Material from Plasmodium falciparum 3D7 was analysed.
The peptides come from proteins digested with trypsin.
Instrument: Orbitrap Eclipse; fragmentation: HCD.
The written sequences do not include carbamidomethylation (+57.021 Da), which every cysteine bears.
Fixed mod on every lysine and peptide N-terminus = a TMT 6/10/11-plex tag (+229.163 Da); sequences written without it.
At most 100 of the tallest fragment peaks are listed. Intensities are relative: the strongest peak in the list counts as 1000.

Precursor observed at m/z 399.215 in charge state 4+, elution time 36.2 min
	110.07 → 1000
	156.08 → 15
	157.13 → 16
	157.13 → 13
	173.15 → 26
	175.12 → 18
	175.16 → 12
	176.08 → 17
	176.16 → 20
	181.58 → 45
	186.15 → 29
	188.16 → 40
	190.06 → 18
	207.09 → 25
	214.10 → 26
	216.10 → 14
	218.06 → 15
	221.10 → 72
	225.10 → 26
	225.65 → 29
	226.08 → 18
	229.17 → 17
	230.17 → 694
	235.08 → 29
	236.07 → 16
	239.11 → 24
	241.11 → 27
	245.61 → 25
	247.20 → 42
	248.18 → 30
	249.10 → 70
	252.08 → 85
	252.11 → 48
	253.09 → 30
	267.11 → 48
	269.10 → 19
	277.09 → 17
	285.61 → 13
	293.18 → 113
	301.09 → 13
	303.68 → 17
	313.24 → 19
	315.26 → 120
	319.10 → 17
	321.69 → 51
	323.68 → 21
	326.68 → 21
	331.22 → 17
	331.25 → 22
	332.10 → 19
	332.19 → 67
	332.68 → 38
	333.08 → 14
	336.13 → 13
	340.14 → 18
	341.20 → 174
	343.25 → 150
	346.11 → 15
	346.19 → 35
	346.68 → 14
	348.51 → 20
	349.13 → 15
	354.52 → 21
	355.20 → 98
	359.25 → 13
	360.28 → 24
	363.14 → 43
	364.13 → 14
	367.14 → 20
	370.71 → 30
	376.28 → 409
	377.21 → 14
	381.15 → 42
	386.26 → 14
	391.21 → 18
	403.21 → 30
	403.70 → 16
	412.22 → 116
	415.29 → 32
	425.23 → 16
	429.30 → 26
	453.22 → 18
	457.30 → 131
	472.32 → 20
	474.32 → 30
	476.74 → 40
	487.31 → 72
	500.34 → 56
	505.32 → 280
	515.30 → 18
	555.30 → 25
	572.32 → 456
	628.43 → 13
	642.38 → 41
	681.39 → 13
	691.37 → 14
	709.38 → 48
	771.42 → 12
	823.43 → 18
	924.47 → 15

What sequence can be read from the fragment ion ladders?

Charge 4+ and m/z 399.215 put the neutral mass of the precursor at 1592.831 Da.

y series, reading in from the C-terminus, initial value water plus a proton (19.018):
y1 376.28: +357.26 = K(+229.16)
y2 505.32: +129.04 = E
y3 642.38: +137.06 = H
y4 771.42: +129.04 = E
From the last y ion to the intact peptide (MH+): 822.42 = residues left unassigned

Here is the b series, read from the N-terminus and starting from a proton (1.007):
b1 343.25: +342.24 = L/I with the terminal +229.16
b2 457.30: +114.05 = N
b3 572.32: +115.02 = D
b4 709.38: +137.06 = H
b5 823.43: +114.05 = N

Sequence matched: INDHNEHEK (theoretical mass 1592.831 Da). Caveat: nothing in these steps tells L from I.

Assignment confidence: 99%
What each peak is: y1 = 376.28; y2 = 505.32; y3 = 642.38; y3(2+) = 321.69; y4 = 771.42; b1 = 343.25; b2 = 457.30; b3 = 572.32; b4 = 709.38; b4(2+) = 355.20; b5 = 823.43; b5(2+) = 412.22; b6(2+) = 476.74; y1-NH3 = 359.25; y2-H2O = 487.31; y4-H2O(2+) = 377.21; b3-NH3 = 555.30; b4-H2O = 691.37; b4-H2O(2+) = 346.19; b4-NH3(2+) = 346.68; b5-H2O(2+) = 403.21; b5-NH3(2+) = 403.70; a1 = 315.26; a2 = 429.30; a4 = 681.39; DH-CO internal = 225.10; EH-CO internal = 239.11; EH-H2O internal = 249.10; HN internal = 252.11; DH internal = 253.09; EH internal = 267.11; HNE-H2O internal = 363.14; NDH internal = 367.14; HNE internal = 381.15; imm(H) = 110.07; cleaved tag = 230.17